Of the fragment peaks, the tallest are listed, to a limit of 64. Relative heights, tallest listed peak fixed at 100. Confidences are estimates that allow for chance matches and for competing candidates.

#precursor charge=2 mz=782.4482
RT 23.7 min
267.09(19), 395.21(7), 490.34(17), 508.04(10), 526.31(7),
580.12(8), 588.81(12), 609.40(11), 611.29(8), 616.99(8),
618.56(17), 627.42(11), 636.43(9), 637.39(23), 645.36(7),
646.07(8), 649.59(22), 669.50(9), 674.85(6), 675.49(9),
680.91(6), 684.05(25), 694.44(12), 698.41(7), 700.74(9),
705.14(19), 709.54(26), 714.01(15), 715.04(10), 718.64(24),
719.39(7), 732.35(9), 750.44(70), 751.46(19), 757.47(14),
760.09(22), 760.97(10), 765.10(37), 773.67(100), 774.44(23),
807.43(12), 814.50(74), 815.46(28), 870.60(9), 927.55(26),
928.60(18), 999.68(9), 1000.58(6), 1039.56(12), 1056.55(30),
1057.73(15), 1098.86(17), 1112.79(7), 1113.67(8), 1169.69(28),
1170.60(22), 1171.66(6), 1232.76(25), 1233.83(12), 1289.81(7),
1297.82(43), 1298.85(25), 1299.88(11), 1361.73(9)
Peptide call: HEKLELPASNIK[Carbamidomethyl]K (0.60); HEKLELPASNIKK[Carbamidomethyl] (0.05)
Precursor neutral mass: 1562.882 Da
Annotation (top candidate): 267.09 -> b2, 395.21 -> b3, 490.34 -> b4-H2O, 609.40 -> a5, 616.99 -> b11++, 637.39 -> b5, 649.59 -> y11++, 709.54 -> b12++, 714.01 -> y12++, 732.35 -> b6-H2O, 750.44 -> b6, 751.46 -> b6 M+1, 773.67 -> p-H2O++, 814.50 -> y7, 815.46 -> y7 M+1, 927.55 -> y8, 928.60 -> y8 M+1, 1039.56 -> y9-NH3, 1056.55 -> y9, 1057.73 -> y9 M+1, 1169.69 -> y10, 1170.60 -> y10 M+1, 1232.76 -> b11, 1233.83 -> b11 M+1, 1297.82 -> y11, 1298.85 -> y11 M+1

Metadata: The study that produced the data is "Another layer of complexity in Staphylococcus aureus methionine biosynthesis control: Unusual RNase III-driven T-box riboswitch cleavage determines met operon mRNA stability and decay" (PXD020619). The sample under study is from Staphylococcus aureus subsp. aureus str. Newman. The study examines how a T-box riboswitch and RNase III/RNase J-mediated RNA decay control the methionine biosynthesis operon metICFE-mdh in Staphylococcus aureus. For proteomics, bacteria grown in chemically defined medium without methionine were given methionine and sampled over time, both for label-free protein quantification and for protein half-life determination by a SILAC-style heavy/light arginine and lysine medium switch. Conditions of this sample: strain: Newman; material: cells; medium: chemically defined medium without methionine; treatment: methionine addition after methionine deprivation; dose: 10 mM methionine; time: 240 min after methionine addition; method: Orbitrap Elite, label-free. Protein cleavage by trypsin. These are CID spectra. Fragment masses are of low resolution, good to about 0.5 m/z.